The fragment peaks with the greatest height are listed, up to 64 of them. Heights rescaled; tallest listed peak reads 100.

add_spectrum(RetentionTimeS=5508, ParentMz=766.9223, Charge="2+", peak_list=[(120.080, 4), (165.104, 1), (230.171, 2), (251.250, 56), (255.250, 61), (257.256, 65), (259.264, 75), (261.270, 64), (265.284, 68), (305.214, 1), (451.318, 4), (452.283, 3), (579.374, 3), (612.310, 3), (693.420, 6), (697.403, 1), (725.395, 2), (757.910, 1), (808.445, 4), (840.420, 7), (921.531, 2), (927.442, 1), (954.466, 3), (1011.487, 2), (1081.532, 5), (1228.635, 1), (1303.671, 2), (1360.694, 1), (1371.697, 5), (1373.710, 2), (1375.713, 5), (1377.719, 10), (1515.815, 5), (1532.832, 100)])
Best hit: (tmtpro)-FC(cam)LDNGAK(tmtpro) 0.90
Calculated monoisotopic mass: 1531.8314 Da
Matched intensity: 26%
Bonds covered: 7 of 7
Measured neutral mass: 1531.830 Da
Order not shown by the fragments: none
Explained peaks: 1532.832 (p), 840.420 (b4), 693.420 (y4), 808.445 (y5), 451.318 (y1), 120.080 (immonium F), 954.466 (b5), 612.310 (b2), 579.374 (y3), 452.283 (b1), 725.395 (b3), 921.531 (y6), 1011.487 (b6), 305.214 (whole tag), 697.403 (a3), 757.910 (p-H2O^2)

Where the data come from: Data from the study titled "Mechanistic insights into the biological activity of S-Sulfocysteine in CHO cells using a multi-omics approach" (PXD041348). The biological material was derived from Cricetulus griseus. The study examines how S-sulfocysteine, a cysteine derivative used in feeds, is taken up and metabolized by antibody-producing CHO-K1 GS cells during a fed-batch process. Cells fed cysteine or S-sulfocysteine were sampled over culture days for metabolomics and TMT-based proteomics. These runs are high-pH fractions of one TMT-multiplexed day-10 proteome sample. Sample conditions: run type: fraction series; strain: CHO-K1 GS; material: cells; extract: tryptic peptides, high pH reversed-phase fraction; fraction: fraction 3. Protease: trypsin. Run on timsTOF Pro.